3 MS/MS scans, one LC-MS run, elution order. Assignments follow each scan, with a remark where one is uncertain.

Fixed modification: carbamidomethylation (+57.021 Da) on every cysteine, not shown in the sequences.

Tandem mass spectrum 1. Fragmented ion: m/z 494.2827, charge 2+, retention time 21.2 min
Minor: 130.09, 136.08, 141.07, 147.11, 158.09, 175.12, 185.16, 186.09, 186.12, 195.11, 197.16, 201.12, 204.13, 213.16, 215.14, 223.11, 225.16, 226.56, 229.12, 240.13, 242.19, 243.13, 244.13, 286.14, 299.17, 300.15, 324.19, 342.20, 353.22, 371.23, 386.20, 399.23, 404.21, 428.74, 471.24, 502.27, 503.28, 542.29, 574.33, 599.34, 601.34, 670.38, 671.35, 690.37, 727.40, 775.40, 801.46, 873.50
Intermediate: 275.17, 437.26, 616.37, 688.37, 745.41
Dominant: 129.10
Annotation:
158.09: y1-NH3
175.12: y1
185.16: a2
213.16: b2
574.33: y5
688.37: y6
775.40: y7
Best candidate: LVSNGTIQR
Reliability: 0.70
Measured neutral mass: 986.551 Da

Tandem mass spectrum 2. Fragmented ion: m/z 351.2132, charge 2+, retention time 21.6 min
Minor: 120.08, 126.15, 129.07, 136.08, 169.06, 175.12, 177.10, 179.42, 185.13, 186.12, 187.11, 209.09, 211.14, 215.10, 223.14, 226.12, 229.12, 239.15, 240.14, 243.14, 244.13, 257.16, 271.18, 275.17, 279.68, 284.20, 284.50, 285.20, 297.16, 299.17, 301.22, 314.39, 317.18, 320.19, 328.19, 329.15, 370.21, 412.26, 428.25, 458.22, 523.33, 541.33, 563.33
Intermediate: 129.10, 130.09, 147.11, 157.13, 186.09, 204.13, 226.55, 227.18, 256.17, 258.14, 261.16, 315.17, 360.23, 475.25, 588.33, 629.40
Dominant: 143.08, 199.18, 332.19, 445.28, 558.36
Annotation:
129.10: y1-H2O
130.09: y1-NH3
147.11: y1
186.12: y2-H2O
187.11: y2-NH3
199.18: a2
204.13: y2
227.18: b2
257.16: y3-H2O
258.14: y3-NH3
275.17: y3
458.22: y5-NH3
475.25: y5
588.33: y6
Best candidate: ILAEAGK
Reliability: 0.75
Measured neutral mass: 700.412 Da
Further peaks fit a co-eluting peptide: AALIGQK (2+), giving b2 143.08, b3 256.17, y3 332.19, y4 445.28, y5 558.36, y6 629.40

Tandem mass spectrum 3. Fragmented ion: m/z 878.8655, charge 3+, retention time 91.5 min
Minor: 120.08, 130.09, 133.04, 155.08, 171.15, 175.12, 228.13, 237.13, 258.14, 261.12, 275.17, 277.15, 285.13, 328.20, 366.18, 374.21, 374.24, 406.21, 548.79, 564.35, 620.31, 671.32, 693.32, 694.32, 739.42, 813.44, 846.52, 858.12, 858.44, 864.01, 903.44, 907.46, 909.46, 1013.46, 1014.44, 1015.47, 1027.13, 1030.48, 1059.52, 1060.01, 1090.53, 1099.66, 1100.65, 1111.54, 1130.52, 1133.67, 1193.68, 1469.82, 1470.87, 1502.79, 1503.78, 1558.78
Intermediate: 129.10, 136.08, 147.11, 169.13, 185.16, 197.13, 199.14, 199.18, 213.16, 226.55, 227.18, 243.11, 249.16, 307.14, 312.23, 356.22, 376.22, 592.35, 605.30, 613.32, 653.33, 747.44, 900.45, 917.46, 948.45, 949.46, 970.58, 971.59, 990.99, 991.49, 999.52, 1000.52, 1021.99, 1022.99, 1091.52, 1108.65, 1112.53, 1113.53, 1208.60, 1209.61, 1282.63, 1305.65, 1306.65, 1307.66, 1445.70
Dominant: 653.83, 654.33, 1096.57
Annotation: no ion series assigned
Best candidate: no reliable match
Measured neutral mass: 2633.575 Da
A peptide near this m/z would explain some peaks: GANLAEMTNAGVPVPPGFTISAEVCK (3+), giving y1 147.11, b3 243.11, y2 307.14, y3 406.21, y8 907.46, y10 1111.54, y11 1208.60, y12 1305.65

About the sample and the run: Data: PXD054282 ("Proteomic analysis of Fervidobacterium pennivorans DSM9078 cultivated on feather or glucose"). The sample was taken from Fervidobacterium pennivorans DSM 9078. Recorded for this sample: strain: DSM 9078; genome: CP003260. The peptides result from digestion with trypsin. Recorded on Orbitrap Exploris 480.